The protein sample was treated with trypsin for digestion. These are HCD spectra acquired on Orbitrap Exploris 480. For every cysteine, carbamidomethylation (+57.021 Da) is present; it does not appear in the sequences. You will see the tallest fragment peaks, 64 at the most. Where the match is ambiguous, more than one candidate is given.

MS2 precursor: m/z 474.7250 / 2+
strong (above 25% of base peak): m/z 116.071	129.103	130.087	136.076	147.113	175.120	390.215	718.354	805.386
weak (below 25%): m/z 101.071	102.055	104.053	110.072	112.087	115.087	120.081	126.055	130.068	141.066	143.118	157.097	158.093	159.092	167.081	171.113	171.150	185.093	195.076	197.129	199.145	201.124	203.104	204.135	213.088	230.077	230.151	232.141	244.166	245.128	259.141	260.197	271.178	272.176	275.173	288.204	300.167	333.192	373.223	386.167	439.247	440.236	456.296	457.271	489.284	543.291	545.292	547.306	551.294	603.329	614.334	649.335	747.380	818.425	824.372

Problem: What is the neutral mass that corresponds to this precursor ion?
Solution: Computed: 947.435 Da. Method: (m/z − 1.00728) × 2.

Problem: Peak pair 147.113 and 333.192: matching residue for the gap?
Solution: The residue matching the gap of 186.079 is tryptophan (W), residue mass 186.079.

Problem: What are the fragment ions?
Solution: 147.113 y1 +K, 333.192 y2 +W, 390.215 y3 +G, 489.284 y4 +V, 603.329 y5 +N, 718.354 y6 +D, 805.386 y7 +S, 129.103 y1-H2O, 130.087 y1-NH3, 213.088 b2-H2O, 116.071 a1, 203.104 a2, 386.167 internal-DNVG, 159.092 immonium W

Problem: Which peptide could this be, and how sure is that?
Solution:
1. (ac)-TSDNVGWK | 0.90

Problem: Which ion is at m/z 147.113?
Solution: m/z 147.113 corresponds to y1, i.e. the last residue (K), charge 1+.

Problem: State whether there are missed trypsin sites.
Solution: Missed sites: 0.

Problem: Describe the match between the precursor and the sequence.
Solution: Theoretical m/z = 474.7247, thus error = +0.6 ppm.

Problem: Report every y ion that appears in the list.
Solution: y1, y2, y3, y4, y5, y6 and y7.